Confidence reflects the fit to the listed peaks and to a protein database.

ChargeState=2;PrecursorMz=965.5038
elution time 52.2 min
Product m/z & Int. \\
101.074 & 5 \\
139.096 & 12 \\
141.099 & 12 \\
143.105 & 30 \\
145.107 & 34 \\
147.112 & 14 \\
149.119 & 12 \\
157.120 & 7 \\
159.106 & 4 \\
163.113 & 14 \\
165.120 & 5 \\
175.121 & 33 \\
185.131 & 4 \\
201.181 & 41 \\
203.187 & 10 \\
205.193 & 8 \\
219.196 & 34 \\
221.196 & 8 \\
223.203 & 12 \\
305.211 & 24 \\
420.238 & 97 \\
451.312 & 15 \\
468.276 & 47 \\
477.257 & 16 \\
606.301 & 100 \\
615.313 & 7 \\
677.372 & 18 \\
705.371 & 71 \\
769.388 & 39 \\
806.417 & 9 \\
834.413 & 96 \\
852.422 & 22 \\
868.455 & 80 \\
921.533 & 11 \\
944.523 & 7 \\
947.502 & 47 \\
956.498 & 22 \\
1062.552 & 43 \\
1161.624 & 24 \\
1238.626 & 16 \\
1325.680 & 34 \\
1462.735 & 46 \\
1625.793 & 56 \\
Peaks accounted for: y1 175.121; cleaved tag 305.211; b1 468.276; y5 615.313; y7 769.388; y8 868.455; precursor-H2O 2+ 956.498; b7 1062.552; b8 1161.624; y12 1238.626; y13 1325.680; y14 1462.735
What it could be:
- (itraq8)-YHSAAIDVPGPEVDR (confidence 0.99)
PTMs: an iTRAQ 8-plex tag on the N-terminus
Elemental formula: C78[13C]7H132N23[15N]O27
Error: +1.6 ppm
Source protein: 3-cyanoalanine hydratase (Lalb_Chr03g0028301, A0A6A4QR13)
Location: 99-113
Residues the ladder does not order: A4-D7, P9-G10, P11-D14

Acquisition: Species in the dataset: Lupinus albus and Lupinus mutabilis. The sample: material: embryonic axes; time: 96 h in vitro culture; medium: Heller medium. enzyme=trypsin. Spectra from Q Exactive.